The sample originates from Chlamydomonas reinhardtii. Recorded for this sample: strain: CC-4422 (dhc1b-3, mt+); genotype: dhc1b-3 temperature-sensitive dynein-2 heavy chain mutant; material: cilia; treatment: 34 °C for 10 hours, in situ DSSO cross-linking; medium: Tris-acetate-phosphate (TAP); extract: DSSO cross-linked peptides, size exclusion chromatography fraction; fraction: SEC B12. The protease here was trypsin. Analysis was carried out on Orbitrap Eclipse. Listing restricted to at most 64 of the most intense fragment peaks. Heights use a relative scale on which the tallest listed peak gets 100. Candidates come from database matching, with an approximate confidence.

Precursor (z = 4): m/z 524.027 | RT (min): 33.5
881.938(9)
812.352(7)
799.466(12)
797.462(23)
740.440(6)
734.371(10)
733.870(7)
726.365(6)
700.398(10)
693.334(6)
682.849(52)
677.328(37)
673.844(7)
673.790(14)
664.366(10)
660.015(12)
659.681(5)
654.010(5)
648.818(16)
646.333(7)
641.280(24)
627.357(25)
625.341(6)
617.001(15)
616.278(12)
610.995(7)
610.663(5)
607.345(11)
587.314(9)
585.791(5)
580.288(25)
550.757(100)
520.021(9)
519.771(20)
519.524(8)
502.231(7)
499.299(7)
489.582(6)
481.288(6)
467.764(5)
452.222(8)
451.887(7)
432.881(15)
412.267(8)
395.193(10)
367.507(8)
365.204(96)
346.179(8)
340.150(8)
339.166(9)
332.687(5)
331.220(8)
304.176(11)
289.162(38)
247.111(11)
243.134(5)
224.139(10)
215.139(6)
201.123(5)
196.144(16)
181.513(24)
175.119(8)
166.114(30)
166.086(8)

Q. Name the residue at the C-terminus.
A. Arginine (R).

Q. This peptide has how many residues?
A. Residues: 19.

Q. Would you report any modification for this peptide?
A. None.

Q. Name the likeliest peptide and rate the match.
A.
* RALASQLGHDLSDSPVDRR - 0.99

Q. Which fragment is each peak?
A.
166.11 y2 2+
175.12 y1
201.12 internal LS
331.22 y2
365.20 y6 2+
412.27 b4
432.88 y11 3+
451.89 y12 3+
452.22 y12 3+ isotope
467.76 b9 2+
481.29 b5-H2O
489.58 y13 3+
499.30 b5
519.52 prec-H2O 4+
519.77 prec-NH3 4+
520.02 prec-NH3 4+ isotope
580.29 y10 2+
625.34 b12 2+
627.36 b6
646.33 y18 3+
648.82 y11 2+
673.84 b13-H2O 2+
677.33 y12 2+
682.85 b13 2+
726.37 b14 2+
733.87 y13 2+
734.37 y13 2+ isotope
740.44 b7
797.46 b8
881.94 b17 2+

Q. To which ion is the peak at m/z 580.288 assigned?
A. Peak at m/z 580.288, assigned y10 2+: the last 10 residues (DLSDSPVDRR), charge 2+.

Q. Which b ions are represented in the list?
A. b4, b5, b6, b7, b8, b9, b12, b13, b14 and b17.